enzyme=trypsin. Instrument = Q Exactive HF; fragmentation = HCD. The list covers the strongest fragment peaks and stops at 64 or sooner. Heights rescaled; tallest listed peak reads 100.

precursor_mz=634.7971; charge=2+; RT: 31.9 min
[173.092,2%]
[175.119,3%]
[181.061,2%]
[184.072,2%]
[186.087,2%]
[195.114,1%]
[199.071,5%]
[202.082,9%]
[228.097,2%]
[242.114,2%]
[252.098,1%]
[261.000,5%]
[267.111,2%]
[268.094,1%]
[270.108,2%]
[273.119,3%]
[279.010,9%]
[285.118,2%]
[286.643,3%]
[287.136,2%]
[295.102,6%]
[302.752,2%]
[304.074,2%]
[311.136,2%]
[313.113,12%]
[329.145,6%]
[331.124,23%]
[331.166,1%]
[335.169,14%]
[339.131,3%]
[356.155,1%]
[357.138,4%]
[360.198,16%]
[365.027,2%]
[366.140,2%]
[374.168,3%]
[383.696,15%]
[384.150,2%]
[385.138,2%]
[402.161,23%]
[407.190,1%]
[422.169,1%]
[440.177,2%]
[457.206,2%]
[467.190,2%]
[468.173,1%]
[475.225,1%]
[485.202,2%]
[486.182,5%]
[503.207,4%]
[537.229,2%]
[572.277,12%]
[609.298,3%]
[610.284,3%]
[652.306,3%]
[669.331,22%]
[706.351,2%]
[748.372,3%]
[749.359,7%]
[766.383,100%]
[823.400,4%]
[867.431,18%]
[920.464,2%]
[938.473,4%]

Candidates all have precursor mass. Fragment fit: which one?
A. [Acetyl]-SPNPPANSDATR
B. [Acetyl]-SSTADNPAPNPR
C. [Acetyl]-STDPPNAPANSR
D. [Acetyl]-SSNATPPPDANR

D: [Acetyl]-SSNATPPPDANR.

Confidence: 99%
Annotation: 175.119 y1 | 360.198 y3 | 475.225 y4 | 572.277 y5 | 669.331 y6 | 335.169 y6^2 | 766.383 y7 | 383.696 y7^2 | 867.431 y8 | 938.473 y9 | 331.124 b3 | 402.161 b4 | 503.207 b5 | 652.306 y6-NH3 | 748.372 y7-H2O | 749.359 y7-NH3 | 920.464 y9-H2O | 199.071 b2-H2O | 313.113 b3-H2O | 384.150 b4-H2O | 385.138 b4-NH3 | 485.202 b5-H2O | 486.182 b5-NH3 | 374.168 a4 | 173.092 internal AT | 184.072 internal SN-H2O | 186.087 internal NA | 195.114 internal PP | 202.082 internal SN | 273.119 internal SNA | 287.136 internal NAT | 407.190 internal PPPD